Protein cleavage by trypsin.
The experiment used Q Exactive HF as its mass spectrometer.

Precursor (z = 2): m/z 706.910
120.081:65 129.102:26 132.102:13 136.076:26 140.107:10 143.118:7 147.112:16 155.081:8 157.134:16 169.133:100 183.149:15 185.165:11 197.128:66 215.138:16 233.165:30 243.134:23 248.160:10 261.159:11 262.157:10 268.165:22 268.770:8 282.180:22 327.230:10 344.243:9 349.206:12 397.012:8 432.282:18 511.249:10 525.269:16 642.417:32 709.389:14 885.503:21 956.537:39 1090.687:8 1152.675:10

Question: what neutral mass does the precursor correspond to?
Neutral mass: 1411.805 Da; formula: (m/z − 1.00728) × 2.

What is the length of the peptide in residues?
Number of residues: 14.

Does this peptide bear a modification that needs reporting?
Nope.

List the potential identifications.
LFPVAGGEPIALTK
Confidence in the match: 99%

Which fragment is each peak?
120.08 (immonium F), 129.10 (y1-18), 147.11 (y1), 233.17 (a2), 248.16 (y2), 261.16 (b2), 268.17 (PVA internal), 282.18 (PIA internal), 432.28 (y4), 511.25 (PVAGGE internal), 642.42 (y6), 885.50 (y9), 956.54 (y10)

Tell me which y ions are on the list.
y1, y2, y4, y6, y9 and y10.

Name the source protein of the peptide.
Probable dipeptidyl peptidase 4 (dpp4, Q4WPH9, Aspergillus fumigatus), residues 369 to 382 (shared; other genes: 3).

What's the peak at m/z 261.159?
That's b2 at m/z 261.159, in other words the first 2 residues (LF), charge 1+.